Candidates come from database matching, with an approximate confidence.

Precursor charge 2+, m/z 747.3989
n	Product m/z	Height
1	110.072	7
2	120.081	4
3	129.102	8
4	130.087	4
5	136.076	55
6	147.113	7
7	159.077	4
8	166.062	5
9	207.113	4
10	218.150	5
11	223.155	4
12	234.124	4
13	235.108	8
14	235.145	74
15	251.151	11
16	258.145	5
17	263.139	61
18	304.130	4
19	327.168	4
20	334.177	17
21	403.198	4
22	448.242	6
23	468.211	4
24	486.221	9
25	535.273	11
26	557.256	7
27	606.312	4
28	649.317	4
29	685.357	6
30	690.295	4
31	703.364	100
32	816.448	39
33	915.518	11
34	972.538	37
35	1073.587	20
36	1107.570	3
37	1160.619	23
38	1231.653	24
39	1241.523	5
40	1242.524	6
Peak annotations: [(129.10, "y1-H2O"), (130.09, "y1-NH3"), (136.08, "imm Y"), (147.11, "y1"), (159.08, "int. AS"), (207.11, "int. YA-CO"), (218.15, "y2"), (235.11, "int. YA"), (235.15, "a2"), (258.15, "int. TGV"), (263.14, "b2"), (334.18, "b3"), (403.20, "b4-H2O"), (448.24, "y4"), (486.22, "int. PASTE"), (535.27, "y5"), (557.26, "int. PASTEA"), (606.31, "y6"), (685.36, "y7-H2O"), (703.36, "y7"), (816.45, "y8"), (915.52, "y9"), (972.54, "y10"), (1073.59, "y11"), (1160.62, "y12"), (1231.65, "y13")]
Call: VYASTGVLPASTEAK
Confidence in the match: very strong, 99%
Chemical formula: C66H108N16O23
Theoretical neutral mass: 1492.7773 Da
Share of listed intensity explained: 89%
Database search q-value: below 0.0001
Protein: Luciferin 4-monooxygenase (pdgy, Q9VXZ8)
Observed mass: 1492.783 Da
Residues whose order the peaks leave open: V1-Y2, T12-E13

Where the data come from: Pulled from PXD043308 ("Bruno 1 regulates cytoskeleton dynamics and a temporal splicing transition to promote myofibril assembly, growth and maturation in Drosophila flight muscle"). Sampled organism(s): Drosophila melanogaster. Sample conditions: material: flight muscle. Proteins were cut into peptides with trypsin. Data were collected with HCD fragmentation on Q Exactive HF.